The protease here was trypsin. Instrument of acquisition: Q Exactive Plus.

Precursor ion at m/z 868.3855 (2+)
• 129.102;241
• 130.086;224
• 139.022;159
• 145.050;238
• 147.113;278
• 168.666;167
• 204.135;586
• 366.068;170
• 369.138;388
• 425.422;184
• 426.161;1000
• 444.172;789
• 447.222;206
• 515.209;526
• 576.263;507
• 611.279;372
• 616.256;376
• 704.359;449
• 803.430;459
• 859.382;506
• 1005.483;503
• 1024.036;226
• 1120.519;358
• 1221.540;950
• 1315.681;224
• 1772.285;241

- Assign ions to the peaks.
  147.113 = y1 +K | 204.135 = y2 +G | 447.222 = y4 +NE | 576.263 = y5 +E | 704.359 = y6 +K | 803.430 = y7 +V | 1005.483 = y9 +SD | 1120.519 = y10 +D | 1221.540 = y11 +T | 611.279 = y11++ | 444.172 = b5 | 515.209 = b6 +A | 616.256 = b7 +T | 129.102 = y1-H2O | 130.086 = y1-NH3 | 369.138 = b4-H2O | 426.161 = b5-H2O | 859.382 = p-H2O++

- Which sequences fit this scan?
  * [-17.0265]-QTSSGATDSDVKENEGK: firm, 99%

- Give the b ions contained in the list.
  b5, b6 and b7.

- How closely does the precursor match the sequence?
  The deviation from the calculated m/z of 868.3845 is +1.2 ppm.

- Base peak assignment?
  The peak at m/z 426.161 is b5-H2O: the first 5 residues (QTSSG), charge 1+ after loss of water.

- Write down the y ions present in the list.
  y1, y2, y4, y5, y6, y7, y9, y10 and y11.